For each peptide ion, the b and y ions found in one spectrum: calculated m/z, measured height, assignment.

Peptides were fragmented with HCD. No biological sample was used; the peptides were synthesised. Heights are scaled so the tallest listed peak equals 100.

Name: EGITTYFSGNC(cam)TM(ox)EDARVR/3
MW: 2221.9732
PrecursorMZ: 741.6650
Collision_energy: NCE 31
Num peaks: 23
175.1190 14 y1
187.0713 38 b2
251.1664 1 y4++
274.1874 3 y2
300.1554 13 b3
373.2012 3 y6++
401.2031 7 b4
497.2427 3 y8++
501.3256 31 y4
502.2508 2 b5
577.2581 2 y9++
616.3525 5 y5
634.2795 3 y10++
662.7903 23 y11++
665.3141 3 b6
706.3063 58 y12++
745.3951 2 y6
779.8405 100 y13++
812.3825 1 b7
861.3721 86 y14++
911.8960 64 y15++
962.4198 70 y16++
1018.9619 3 y17++

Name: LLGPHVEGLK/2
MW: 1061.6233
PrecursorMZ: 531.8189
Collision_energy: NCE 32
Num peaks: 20
147.1128 23 y1
227.1754 22 b2
260.1969 3 y2
284.1969 8 b3
317.2183 11 y3
341.6978 23 y6++
390.2242 32 y7++
418.7349 100 y8++
446.2609 12 y4
475.2769 57 y9++
518.3085 3 b5
545.3293 17 y5
617.3770 5 b6
682.3882 18 y6
746.4196 5 b7
779.4410 22 y7
803.4410 15 b8
836.4625 95 y8
916.5251 10 b9
949.5466 14 y9

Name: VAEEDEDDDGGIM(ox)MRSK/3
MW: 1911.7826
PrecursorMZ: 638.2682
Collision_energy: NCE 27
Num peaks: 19
147.1128 1 y1
171.1128 34 b2
234.1448 3 y2
300.1554 7 b3
429.1980 3 b4
448.2281 4 y8++
505.7415 4 y9++
521.2864 1 y4
563.2550 7 y10++
620.7684 10 y11++
668.3218 1 y5
685.2897 13 y12++
742.8032 30 y13++
807.3245 45 y14++
840.3298 6 b15++
871.8458 100 y15++
895.4488 7 y8
907.3644 61 y16++
1125.5027 1 y10

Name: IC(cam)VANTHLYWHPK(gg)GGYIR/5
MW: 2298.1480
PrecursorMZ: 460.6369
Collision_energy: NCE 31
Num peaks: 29
144.6051 2 y2++
175.1190 27 y1
274.1220 26 b2
288.2030 34 y2
373.1904 4 b3
398.6922 2 b7++
404.2272 3 y6++
444.2275 2 b4
451.2664 10 y3
452.7536 100 y7++
455.2342 6 b8++
498.2433 11 b12+++
508.2878 8 y4
521.2831 18 y8++
547.6197 20 y12+++
565.3093 37 y5
581.3022 21 y13+++
614.3227 18 y9++
619.3165 21 y14+++
642.9956 77 y15+++
676.0184 9 y16+++
695.8544 28 y10++
752.3964 31 y11++
796.3770 4 b7
807.4471 7 y6
820.9258 11 y12++
871.4497 6 y13++
904.4999 35 y7
1041.5588 3 y8

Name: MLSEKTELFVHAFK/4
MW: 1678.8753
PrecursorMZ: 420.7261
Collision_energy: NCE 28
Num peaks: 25
147.1128 37 y1
201.1201 11 y5+++
245.1318 14 b2
251.6423 21 y4++
294.1812 12 y2
301.1765 12 y5++
364.5343 4 y9+++
365.2183 40 y3
374.7107 12 y6++
407.2326 12 y10+++
431.2527 12 y7++
450.2468 2 y11+++
479.2575 100 y12+++
495.7740 5 y8++
502.2773 49 y4
516.9522 47 y13+++
546.2979 23 y9++
601.3456 39 y5
610.3453 26 y10++
674.8666 5 y11++
718.3826 33 y12++
748.4141 32 y6
861.4981 14 y7
990.5407 7 y8
1091.5884 9 y9

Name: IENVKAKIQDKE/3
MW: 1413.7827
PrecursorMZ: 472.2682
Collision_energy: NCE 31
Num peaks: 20
148.0604 25 y1
243.1339 24 b2
276.1554 11 y2
316.6661 3 y5++
357.1768 8 b3
380.7136 3 y6++
391.1823 10 y3
416.2322 2 y7++
480.2797 20 y8++
519.2409 8 y4
529.8138 11 y9++
570.3246 5 b10++
586.8353 85 y10++
632.3250 12 y5
651.3566 100 y11++
655.3774 3 b6
760.4199 5 y6
783.4723 3 b7
831.4570 12 y7
959.5520 11 y8

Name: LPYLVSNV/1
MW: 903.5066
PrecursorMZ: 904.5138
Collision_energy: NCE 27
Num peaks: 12
211.1441 13 b2
232.1292 3 y2
319.1612 8 y3
374.2074 100 b3
418.2296 4 y4
487.2915 68 b4
531.3137 8 y5
586.3599 65 b5
673.3920 15 b6
694.3770 2 y6
787.4349 11 b7
791.4298 12 y7

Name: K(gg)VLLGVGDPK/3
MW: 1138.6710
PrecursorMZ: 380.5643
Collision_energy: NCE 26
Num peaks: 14
147.1128 6 y1
244.1656 100 y2
258.1448 1 y5++
342.2136 20 b2
359.1925 2 y3
416.2140 24 y4
455.2976 55 b3
515.2824 10 y5
568.3817 5 b4
572.3038 72 y6
625.4032 26 b5
685.3879 22 y7
724.4716 1 b6
798.4720 2 y8